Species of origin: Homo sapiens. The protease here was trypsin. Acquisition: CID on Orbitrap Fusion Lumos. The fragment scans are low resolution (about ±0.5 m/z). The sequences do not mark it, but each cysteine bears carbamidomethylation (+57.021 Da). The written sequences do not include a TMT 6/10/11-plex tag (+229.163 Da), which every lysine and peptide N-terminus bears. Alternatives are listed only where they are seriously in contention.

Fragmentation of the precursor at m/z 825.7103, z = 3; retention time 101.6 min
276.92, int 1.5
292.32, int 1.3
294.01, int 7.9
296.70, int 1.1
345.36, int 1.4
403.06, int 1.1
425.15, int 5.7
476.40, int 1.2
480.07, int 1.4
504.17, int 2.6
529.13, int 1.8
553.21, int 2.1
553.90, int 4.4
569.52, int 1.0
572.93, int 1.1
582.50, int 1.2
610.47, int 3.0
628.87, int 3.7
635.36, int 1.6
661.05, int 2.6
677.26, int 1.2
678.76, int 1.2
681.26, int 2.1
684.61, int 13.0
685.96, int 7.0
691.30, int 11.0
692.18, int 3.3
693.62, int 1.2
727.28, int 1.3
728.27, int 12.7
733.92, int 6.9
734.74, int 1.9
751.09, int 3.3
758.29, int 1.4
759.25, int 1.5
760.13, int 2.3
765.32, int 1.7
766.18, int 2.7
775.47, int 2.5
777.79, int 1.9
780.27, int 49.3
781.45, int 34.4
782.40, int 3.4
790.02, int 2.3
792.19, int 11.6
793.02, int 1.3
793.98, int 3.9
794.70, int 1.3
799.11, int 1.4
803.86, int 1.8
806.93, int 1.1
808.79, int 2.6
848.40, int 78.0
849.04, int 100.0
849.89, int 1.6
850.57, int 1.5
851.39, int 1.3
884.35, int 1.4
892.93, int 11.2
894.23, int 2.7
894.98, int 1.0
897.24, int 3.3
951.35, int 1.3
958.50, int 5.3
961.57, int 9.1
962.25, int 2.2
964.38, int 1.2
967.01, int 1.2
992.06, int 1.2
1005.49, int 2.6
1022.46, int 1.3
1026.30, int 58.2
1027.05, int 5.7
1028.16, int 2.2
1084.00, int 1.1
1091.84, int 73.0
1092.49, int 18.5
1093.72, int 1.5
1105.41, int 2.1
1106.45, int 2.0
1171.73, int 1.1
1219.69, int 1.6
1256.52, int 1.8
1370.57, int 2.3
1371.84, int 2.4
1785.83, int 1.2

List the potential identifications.
QM[+15.9949]SVPGIFNPHEIPEEMCD (near certain)

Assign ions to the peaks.
294.01  y2
425.15  y3
610.47  b9^2
628.87  y10^2
685.96  y11^2
691.30  b4
692.18  b4+i
780.27  y6
792.19  b12^2
848.40  b13^2
892.93  y15^2
897.24  b14^2
958.50  b7
961.57  b15^2
1026.30  b16^2
1091.84  b17^2
1105.41  b8
1370.57  y11